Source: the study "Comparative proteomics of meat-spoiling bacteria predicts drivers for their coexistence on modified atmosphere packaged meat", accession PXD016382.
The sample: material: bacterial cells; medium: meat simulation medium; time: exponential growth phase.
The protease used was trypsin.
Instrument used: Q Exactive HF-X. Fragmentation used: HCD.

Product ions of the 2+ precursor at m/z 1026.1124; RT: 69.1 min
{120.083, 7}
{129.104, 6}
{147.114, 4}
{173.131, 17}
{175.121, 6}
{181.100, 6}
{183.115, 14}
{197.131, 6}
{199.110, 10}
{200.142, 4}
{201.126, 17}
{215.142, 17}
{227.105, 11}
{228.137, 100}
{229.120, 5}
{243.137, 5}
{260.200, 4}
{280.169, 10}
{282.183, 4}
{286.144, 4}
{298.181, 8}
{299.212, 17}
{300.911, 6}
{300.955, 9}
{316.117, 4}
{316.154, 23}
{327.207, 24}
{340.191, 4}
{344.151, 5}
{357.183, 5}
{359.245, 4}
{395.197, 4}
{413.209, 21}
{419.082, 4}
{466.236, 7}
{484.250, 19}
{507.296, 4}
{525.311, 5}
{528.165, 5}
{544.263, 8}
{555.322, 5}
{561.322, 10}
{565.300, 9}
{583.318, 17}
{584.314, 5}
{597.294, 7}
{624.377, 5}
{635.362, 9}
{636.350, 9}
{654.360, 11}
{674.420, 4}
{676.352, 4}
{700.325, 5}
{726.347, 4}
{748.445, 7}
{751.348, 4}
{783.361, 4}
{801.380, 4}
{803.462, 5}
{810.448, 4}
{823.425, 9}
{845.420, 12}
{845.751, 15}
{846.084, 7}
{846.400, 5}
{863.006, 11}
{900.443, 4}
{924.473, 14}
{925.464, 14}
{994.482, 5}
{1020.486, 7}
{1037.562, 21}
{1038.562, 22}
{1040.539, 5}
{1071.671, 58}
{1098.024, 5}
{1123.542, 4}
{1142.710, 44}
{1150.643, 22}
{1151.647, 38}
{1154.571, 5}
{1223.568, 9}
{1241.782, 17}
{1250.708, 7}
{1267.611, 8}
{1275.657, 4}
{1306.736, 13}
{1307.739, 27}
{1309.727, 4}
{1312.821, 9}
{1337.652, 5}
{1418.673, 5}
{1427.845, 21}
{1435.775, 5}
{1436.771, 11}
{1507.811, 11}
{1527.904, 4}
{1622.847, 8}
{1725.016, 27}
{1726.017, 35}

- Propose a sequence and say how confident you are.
  GAVVPTVDAVAPLIINFAGVK (99%)

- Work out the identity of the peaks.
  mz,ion
120.083,imm. F
129.104,y1-H2O
147.114,y1
200.142,a3
228.137,b3
280.169,VPT-H2O internal
282.183,APL internal
286.144,VDA internal
298.181,VPT internal
299.212,a4
316.154,TVD internal
327.207,b4
357.183,DAVA internal
413.209,PTVD internal
484.250,PTVDA internal
507.296,b6-H2O
525.311,b6
583.318,PTVDAV internal
624.377,b7
635.362,y6
748.445,y7
810.448,b9
863.006,y17++
1071.671,y10
1142.710,y11
1241.782,y12
1312.821,y13
1427.845,y14
1725.016,y17
1726.017,y17 13C

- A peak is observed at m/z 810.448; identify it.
  Peak at m/z 810.448, assigned b9: the first 9 residues (GAVVPTVDA), charge 1+.

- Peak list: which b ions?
  b3, b4, b6, b7 and b9.